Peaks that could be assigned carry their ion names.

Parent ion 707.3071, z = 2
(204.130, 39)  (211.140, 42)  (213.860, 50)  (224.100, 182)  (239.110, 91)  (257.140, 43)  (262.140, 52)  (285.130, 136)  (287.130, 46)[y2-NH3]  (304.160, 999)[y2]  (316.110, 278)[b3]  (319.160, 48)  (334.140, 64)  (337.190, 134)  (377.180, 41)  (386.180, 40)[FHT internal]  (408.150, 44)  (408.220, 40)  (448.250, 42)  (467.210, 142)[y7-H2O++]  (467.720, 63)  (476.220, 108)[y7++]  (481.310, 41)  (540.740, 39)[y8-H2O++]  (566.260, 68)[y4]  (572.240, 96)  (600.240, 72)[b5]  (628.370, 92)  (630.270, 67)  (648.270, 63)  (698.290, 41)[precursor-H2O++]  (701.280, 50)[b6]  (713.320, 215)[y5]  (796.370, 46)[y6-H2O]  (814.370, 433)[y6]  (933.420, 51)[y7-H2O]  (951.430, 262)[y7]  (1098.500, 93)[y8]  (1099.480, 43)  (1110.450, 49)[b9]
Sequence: DAEFHTFFDER (confidence 0.99)
Molecular formula: C64H84N16O21
Theoretical neutral mass: 1412.5997 Da
Error: -0.0 ppm
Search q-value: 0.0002
Protein match: Prothrombin (F2, P18292)
Species: Rattus norvegicus
Precursor neutral mass: 1412.600 Da
Peptide ends: one end was not made by the enzyme
Residues whose order the peaks leave open: D1-E3, F8-D9, E10-R11

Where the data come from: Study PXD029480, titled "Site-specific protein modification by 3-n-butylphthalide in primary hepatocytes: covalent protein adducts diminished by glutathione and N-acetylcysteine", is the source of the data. Derived from Rattus norvegicus. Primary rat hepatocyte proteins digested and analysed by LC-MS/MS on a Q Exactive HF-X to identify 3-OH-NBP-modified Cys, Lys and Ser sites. Cleaved with trypsin. Spectrometer: Q Exactive HF-X.